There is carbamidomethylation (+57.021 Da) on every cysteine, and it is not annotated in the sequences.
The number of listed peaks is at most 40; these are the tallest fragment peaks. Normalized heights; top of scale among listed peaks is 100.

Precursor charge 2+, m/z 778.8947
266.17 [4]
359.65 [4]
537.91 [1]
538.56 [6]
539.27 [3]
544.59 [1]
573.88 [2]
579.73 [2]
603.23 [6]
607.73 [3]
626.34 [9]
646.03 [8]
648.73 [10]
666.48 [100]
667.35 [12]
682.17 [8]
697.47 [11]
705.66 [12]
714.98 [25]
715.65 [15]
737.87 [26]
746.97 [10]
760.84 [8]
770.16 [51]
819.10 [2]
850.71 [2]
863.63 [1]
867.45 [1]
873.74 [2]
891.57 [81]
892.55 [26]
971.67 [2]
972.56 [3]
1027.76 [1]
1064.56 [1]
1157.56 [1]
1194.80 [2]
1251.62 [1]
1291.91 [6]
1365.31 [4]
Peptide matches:
1) PPAPPASASDPHREK [medium]
Observed mass: 1555.775 Da
Labelled peaks:
266.17 [4] (b3)
359.65 [4] (?)
537.91 [1] (?)
538.56 [6] (?)
539.27 [3] (?)
544.59 [1] (?)
573.88 [2] (?)
579.73 [2] (?)
603.23 [6] (?)
607.73 [3] (?)
626.34 [9] (?)
646.03 [8] (?)
648.73 [10] (?)
666.48 [100] (y5)
667.35 [12] (y5+i)
682.17 [8] (y13^2)
697.47 [11] (?)
705.66 [12] (?)
714.98 [25] (?)
715.65 [15] (?)
737.87 [26] (?)
746.97 [10] (?)
760.84 [8] (?)
770.16 [51] (precursor-H2O^2)
819.10 [2] (?)
850.71 [2] (?)
863.63 [1] (?)
867.45 [1] (?)
873.74 [2] (?)
891.57 [81] (b10)
892.55 [26] (b10+i)
971.67 [2] (?)
972.56 [3] (?)
1027.76 [1] (?)
1064.56 [1] (?)
1157.56 [1] (?)
1194.80 [2] (y11)
1251.62 [1] (?)
1291.91 [6] (y12)
1365.31 [4] (?)

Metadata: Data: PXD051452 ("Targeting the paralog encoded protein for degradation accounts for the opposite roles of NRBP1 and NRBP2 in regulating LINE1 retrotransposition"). The specimen is from Homo sapiens. Sample conditions: strain: MCF-7; material: cells; extract: immunoprecipitate, in-gel trypsin digest. Proteins were proteolysed with trypsin. Low-resolution MS/MS; allow 0.5 m/z on fragment masses.